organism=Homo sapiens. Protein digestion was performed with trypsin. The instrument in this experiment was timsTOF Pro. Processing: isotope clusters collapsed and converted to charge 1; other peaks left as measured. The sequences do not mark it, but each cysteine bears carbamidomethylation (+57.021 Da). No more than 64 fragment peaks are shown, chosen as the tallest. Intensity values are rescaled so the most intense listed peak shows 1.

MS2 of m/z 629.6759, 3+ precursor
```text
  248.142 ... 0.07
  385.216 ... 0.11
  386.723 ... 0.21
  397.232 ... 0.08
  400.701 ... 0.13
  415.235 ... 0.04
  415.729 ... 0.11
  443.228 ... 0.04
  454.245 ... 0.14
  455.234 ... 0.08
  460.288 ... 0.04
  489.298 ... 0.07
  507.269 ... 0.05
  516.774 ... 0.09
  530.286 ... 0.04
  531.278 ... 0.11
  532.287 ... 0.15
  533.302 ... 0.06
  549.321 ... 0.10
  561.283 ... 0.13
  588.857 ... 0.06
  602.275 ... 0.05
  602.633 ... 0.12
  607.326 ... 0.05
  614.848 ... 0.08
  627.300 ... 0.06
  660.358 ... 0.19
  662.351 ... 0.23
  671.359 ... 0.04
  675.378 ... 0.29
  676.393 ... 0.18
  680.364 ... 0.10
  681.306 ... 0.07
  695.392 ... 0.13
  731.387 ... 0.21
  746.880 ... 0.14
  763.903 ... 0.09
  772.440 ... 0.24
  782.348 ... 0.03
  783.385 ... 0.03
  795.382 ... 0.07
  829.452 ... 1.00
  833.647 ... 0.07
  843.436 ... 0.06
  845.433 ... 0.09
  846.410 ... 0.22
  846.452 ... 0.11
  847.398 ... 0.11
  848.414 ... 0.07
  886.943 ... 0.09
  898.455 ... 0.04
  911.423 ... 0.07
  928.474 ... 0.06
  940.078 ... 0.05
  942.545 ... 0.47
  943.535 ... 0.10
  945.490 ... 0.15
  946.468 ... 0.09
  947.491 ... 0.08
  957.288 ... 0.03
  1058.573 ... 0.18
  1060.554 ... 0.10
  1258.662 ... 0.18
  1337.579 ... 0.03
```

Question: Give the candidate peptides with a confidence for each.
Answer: KQFGAQAN(+0.98)VIGPWIQTK (prob. 98%)

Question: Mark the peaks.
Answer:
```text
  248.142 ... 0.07 unknown
  385.216 ... 0.11 unknown
  386.723 ... 0.21 y6++
  397.232 ... 0.08 unknown
  400.701 ... 0.13 unknown
  415.235 ... 0.04 y7++
  415.729 ... 0.11 unknown
  443.228 ... 0.04 unknown
  454.245 ... 0.14 int. IGPW
  455.234 ... 0.08 unknown
  460.288 ... 0.04 unknown
  489.298 ... 0.07 y4
  507.269 ... 0.05 unknown
  516.774 ... 0.09 unknown
  530.286 ... 0.04 unknown
  531.278 ... 0.11 unknown
  532.287 ... 0.15 b5
  533.302 ... 0.06 unknown
  549.321 ... 0.10 unknown
  561.283 ... 0.13 unknown
  588.857 ... 0.06 unknown
  602.275 ... 0.05 unknown
  602.633 ... 0.12 unknown
  607.326 ... 0.05 unknown
  614.848 ... 0.08 unknown
  627.300 ... 0.06 unknown
  660.358 ... 0.19 b6
  662.351 ... 0.23 unknown
  671.359 ... 0.04 unknown
  675.378 ... 0.29 y5
  676.393 ... 0.18 unknown
  680.364 ... 0.10 unknown
  681.306 ... 0.07 unknown
  695.392 ... 0.13 unknown
  731.387 ... 0.21 b7
  746.880 ... 0.14 unknown
  763.903 ... 0.09 unknown
  772.440 ... 0.24 y6
  782.348 ... 0.03 unknown
  783.385 ... 0.03 unknown
  795.382 ... 0.07 unknown
  829.452 ... 1.00 y7
  833.647 ... 0.07 unknown
  843.436 ... 0.06 unknown
  845.433 ... 0.09 unknown
  846.410 ... 0.22 b8
  846.452 ... 0.11 unknown
  847.398 ... 0.11 unknown
  848.414 ... 0.07 unknown
  886.943 ... 0.09 unknown
  898.455 ... 0.04 unknown
  911.423 ... 0.07 unknown
  928.474 ... 0.06 unknown
  940.078 ... 0.05 unknown
  942.545 ... 0.47 y8
  943.535 ... 0.10 unknown
  945.490 ... 0.15 b9
  946.468 ... 0.09 unknown
  947.491 ... 0.08 unknown
  957.288 ... 0.03 unknown
  1058.573 ... 0.18 b10
  1060.554 ... 0.10 unknown
  1258.662 ... 0.18 unknown
  1337.579 ... 0.03 unknown
```